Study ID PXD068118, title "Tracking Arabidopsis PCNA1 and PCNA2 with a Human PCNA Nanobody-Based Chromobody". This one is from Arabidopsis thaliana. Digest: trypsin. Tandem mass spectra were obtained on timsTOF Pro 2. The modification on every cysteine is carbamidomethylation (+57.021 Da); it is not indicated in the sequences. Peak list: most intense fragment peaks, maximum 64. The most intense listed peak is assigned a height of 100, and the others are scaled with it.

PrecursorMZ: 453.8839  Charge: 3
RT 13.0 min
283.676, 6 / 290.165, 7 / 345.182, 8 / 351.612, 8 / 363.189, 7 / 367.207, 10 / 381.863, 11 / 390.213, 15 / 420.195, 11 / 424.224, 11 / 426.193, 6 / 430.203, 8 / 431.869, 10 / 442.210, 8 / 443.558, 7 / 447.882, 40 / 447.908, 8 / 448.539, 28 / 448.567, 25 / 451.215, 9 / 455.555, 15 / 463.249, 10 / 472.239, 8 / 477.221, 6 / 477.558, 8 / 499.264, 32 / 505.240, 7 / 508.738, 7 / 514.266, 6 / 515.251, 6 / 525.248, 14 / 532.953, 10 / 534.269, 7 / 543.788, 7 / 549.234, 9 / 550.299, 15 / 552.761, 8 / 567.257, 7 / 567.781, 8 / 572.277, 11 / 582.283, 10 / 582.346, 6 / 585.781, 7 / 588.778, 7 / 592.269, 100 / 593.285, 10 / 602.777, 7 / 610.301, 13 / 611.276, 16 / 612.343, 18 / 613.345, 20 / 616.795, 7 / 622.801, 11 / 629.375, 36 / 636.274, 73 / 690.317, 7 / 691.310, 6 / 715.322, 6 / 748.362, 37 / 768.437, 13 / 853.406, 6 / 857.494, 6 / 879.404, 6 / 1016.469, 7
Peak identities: 420.195 (y(3)) | 549.234 (y(4)) | 636.274 (y(5)) | 572.277 (y(9) 2+) | 622.801 (y(10) 2+) | 345.182 (b(3)) | 611.276 (b(5)) | 447.882 (parent-H2O 3+) | 367.207 (TKH internal)
Match: N[Deamidated]TKHEISEMNR
Match probability: 0.98
Calculated monoisotopic mass: 1358.6249 Da | Precursor error: +3.7 ppm | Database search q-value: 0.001 | Protein's organism: Homo sapiens | Measured neutral mass: 1358.630 Da